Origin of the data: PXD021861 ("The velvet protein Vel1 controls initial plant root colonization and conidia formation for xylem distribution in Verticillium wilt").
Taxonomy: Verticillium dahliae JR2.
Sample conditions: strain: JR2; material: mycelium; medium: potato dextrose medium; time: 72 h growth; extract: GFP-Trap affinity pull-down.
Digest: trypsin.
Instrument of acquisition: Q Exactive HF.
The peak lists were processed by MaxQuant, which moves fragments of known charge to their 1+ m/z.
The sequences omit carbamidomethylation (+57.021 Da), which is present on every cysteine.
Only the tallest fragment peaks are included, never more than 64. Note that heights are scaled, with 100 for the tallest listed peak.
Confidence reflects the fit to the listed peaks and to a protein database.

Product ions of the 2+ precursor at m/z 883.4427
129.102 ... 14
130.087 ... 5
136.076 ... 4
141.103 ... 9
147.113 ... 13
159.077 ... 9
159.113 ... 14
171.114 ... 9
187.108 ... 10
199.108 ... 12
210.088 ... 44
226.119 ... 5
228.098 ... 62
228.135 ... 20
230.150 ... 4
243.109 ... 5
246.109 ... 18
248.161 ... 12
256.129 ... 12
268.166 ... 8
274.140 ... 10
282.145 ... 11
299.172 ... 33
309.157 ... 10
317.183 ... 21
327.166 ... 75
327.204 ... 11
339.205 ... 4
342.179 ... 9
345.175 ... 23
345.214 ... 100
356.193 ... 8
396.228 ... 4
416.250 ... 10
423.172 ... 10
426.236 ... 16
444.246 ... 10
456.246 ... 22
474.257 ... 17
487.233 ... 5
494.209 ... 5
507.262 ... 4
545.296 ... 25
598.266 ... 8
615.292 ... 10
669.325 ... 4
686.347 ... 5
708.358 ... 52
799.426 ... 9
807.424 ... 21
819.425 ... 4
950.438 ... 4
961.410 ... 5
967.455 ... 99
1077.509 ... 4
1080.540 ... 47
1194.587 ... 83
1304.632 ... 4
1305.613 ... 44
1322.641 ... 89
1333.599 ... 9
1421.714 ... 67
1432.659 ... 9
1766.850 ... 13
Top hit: ASSVVQNICVYAEPTK
Assignment confidence: 99%
Chemical formula: C76H124N20O26S | Mass error: -0.4 ppm | Cleavages seen: 14 of 15 | Organism: Verticillium dahliae | Neutral mass: 1764.871 Da
Marked peaks: 129.102 y1-H2O, 130.087 y1-NH3, 136.076 Y immonium, 147.113 y1, 159.077 b2, 159.113 int. SV-CO, 171.114 int. PT-CO, 187.108 int. SV, 199.108 int. PT, 228.098 b3-H2O, 228.135 int. VQ, 230.150 y2-H2O, 243.109 int. QN, 246.109 b3, 248.161 y2, 256.129 int. SSV-H2O, 274.140 int. SSV, 317.183 a4, 327.166 b4-H2O, 327.204 y3-H2O, 342.179 int. VQN, 345.175 b4, 345.214 y3, 356.193 int. QNI, 416.250 a5, 423.172 int. CVY, 426.236 b5-H2O, 444.246 b5, 456.246 y4-H2O, 474.257 y4, 487.233 int. NICV, 494.209 int. CVYA, 545.296 y5, 669.325 b7-NH3, 686.347 b7, 708.358 y6, 799.426 b8, 807.424 y7, 950.438 y8-NH3, 967.455 y8, 1080.540 y9, 1194.587 y10, 1304.632 y11-H2O, 1305.613 y11-NH3, 1322.641 y11, 1421.714 y12